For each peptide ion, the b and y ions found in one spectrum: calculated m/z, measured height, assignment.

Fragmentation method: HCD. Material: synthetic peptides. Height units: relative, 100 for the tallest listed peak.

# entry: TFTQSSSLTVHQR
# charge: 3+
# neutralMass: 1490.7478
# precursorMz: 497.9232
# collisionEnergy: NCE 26
#mz, height [%], ion
175.1190, 4, y1
220.6219, 2, y3++
249.1234, 26, b2
270.1561, 2, y4++
303.1775, 6, y2
320.6799, 3, y5++
350.1711, 3, b3
377.2219, 4, y6++
420.7379, 3, y7++
440.2365, 15, y3
464.2540, 8, y8++
507.7700, 28, y9++
539.3049, 9, y4
565.2617, 1, b5
571.7993, 15, y10++
622.3231, 100, y11++
640.3525, 16, y5
695.8573, 5, y12++
753.4366, 6, y6
840.4686, 5, y7
927.5007, 6, y8
1014.5327, 20, y9
$$$$

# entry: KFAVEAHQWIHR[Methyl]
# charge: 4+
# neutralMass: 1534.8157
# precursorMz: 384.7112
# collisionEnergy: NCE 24
#mz, height [%], ion
163.6004, 5, y2++
189.1346, 23, y1
209.1238, 2, y4+++
297.4963, 22, y6+++
321.1754, 47, y7+++
326.1935, 63, y2
347.2078, 4, b3
377.2114, 8, y5++
397.2123, 7, y9+++
420.8914, 8, y10+++
439.2776, 11, y3
445.7408, 48, y6++
446.2762, 3, b4
456.2403, 13, b8++
469.9142, 23, y11+++
481.2594, 42, y7++
545.7807, 62, y8++
549.2800, 8, b9++
575.3188, 7, b5
595.3149, 100, y9++
625.3569, 21, y4
630.8334, 74, y10++
753.4155, 21, y5
911.4734, 3, b8
961.5115, 2, y7
$$$$

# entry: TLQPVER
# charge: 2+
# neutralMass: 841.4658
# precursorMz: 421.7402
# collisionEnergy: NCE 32
#mz, height [%], ion
175.1190, 18, y1
215.1390, 13, b2
250.6450, 3, y4++
304.1616, 12, y2
343.1976, 2, b3
403.2299, 7, y3
500.2827, 100, y4
628.3413, 44, y5
741.4254, 2, y6
$$$$

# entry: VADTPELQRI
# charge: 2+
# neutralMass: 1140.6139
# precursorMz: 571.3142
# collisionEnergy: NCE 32
#mz, height [%], ion
171.1128, 26, b2
286.1397, 18, b3
288.2030, 4, y2
378.2242, 25, y6++
387.1874, 10, b4
416.2616, 7, y3
428.7480, 4, y7++
529.3456, 15, y4
658.3882, 10, y5
755.4410, 100, y6
856.4887, 23, y7
971.5156, 39, y8
1042.5527, 16, y9
$$$$

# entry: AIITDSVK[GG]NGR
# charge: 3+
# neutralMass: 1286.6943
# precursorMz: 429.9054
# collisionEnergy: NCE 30
#mz, height [%], ion
175.1190, 9, y1
185.1284, 49, b2
232.1404, 17, y2
294.6642, 7, y4++
298.2125, 4, b3
344.1985, 11, y5++
346.1833, 54, y3
387.7145, 18, y6++
445.2279, 14, y7++
495.7518, 43, y8++
514.2871, 2, b5
552.2938, 13, y9++
588.3212, 100, y4
687.3896, 28, y5
774.4217, 63, y6
889.4486, 90, y7
990.4963, 54, y8
$$$$

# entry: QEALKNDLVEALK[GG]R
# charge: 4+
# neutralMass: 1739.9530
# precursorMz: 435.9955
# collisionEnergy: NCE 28
#mz, height [%], ion
175.1190, 25, y1
258.1085, 8, b2
265.6741, 12, y3++
301.1927, 13, y4++
329.1456, 7, b3
365.7140, 4, y5++
415.2481, 15, y6++
417.2568, 100, y2
442.2296, 9, b4
456.7429, 11, b8++
506.2771, 6, b9++
529.3036, 6, y8++
530.3409, 50, y3
538.3054, 5, y13+++
570.3246, 14, b5
601.3780, 73, y4
684.3675, 4, b6
730.4206, 74, y5
799.3945, 6, b7
829.4890, 13, y6
912.4785, 11, b8
$$$$